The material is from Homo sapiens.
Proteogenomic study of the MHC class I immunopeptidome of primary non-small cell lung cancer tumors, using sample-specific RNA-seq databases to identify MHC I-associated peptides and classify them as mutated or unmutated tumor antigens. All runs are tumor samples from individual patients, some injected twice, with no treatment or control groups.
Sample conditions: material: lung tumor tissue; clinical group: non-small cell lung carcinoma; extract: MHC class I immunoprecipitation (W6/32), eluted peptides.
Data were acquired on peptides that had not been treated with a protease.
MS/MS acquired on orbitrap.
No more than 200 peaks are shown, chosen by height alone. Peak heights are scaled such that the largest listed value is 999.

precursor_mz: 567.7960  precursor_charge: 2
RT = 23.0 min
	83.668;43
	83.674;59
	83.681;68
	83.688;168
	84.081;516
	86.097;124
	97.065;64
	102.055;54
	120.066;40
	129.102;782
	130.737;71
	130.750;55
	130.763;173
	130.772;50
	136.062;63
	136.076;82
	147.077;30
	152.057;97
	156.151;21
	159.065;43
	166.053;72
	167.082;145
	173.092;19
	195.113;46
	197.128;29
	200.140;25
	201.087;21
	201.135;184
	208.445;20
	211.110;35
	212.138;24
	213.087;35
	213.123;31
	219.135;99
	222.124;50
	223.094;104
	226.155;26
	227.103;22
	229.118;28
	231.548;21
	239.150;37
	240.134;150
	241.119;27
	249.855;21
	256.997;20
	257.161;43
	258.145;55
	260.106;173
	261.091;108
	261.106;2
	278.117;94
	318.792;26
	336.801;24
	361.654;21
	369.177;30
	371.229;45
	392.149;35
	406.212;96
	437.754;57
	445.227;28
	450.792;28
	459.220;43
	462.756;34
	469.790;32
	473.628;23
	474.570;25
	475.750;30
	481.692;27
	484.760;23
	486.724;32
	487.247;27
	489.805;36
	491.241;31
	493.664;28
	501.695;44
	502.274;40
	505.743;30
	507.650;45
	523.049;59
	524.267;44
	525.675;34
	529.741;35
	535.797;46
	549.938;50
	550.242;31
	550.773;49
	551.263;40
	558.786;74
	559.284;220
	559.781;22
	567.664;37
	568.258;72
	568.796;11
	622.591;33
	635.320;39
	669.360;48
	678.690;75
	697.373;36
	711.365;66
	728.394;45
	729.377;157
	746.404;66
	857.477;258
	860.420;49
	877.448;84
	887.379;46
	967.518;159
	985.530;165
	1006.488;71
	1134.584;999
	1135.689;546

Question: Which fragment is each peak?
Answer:
278.117,y2+ +QM
406.212,y3+ +K
635.320,y5+ +TQ
877.448,y7+ +IE
1006.488,y8+ +E
258.145,b2+ +KE
371.229,b3+ +I
729.377,b6+ +ETQ
857.477,b7+ +K
985.530,b8+ +Q
260.106,y2-H2O+
261.091,y2-NH3+
860.420,y7-NH3+
240.134,b2-H2O+
241.119,b2-NH3+
711.365,b6-H2O+
967.518,b8-H2O+
484.760,b8-NH3++
558.786,prec-H2O++
559.284,prec-NH3++
1134.584,prec+
84.081,K-NH3 immonium
86.097,L/I immonium
102.055,E immonium
559.781,prec-NH3++ isotope

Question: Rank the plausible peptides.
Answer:
- KEIETQKQM 0.99

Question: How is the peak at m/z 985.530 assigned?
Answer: Identity of m/z 985.530: b8+ - the first 8 residues (KEIETQKQ), charge 1+.

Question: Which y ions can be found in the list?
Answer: y2, y3, y5, y7 and y8.

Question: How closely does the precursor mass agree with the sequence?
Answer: With a calculated m/z of 567.7948, the error comes to +2.1 ppm.